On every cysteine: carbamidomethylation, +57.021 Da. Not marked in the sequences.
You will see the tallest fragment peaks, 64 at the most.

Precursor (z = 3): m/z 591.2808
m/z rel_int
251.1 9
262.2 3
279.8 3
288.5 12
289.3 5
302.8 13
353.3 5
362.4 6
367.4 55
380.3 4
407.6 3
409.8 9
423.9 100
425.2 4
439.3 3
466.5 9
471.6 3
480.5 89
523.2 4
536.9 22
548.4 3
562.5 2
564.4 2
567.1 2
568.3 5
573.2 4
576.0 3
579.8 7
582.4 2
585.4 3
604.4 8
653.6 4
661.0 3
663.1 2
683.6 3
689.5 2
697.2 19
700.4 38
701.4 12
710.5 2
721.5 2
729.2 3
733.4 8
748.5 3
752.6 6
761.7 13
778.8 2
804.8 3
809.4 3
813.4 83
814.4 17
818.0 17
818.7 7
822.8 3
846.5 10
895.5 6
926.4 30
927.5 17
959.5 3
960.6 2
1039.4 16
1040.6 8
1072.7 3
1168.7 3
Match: HLESHELLLDCYDK (very strong)
PTMs: only the fixed ones
Calculated mass: 1770.8247 Da
Mass error: -2.3 ppm
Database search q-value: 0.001
From protein: WASH complex subunit 4 (Washc4, Q3UMB9)
Peak identities: 251.1 b2 | 262.2 y2 | 302.8 b5++ | 367.4 b6++ | 380.3 b3 | 423.9 b7++ | 425.2 y3 | 480.5 b8++ | 536.9 b9++ | 568.3 y4-NH3 | 604.4 b5 | 653.6 y10++ | 697.2 y11++ | 700.4 y5 | 701.4 y5 13C | 733.4 b6 | 761.7 y12++ | 813.4 y6 | 814.4 y6 13C | 818.0 y13++ | 846.5 b7 | 926.4 y7 | 927.5 y7 13C | 959.5 b8 | 960.6 b8 13C | 1039.4 y8 | 1040.6 y8 13C | 1072.7 b9 | 1168.7 y9

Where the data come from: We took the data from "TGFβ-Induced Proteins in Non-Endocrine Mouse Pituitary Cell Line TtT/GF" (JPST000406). The sample was prepared from Mus musculus. Experimental condition: strain: TtT/GF; material: cultured cells; silac mix: vehicle (light) and TGFβ (heavy); fraction: fraction 5. The digestion used trypsin. The experiment used LTQ Orbitrap as its mass spectrometer. Fragment tolerance: 0.5 m/z.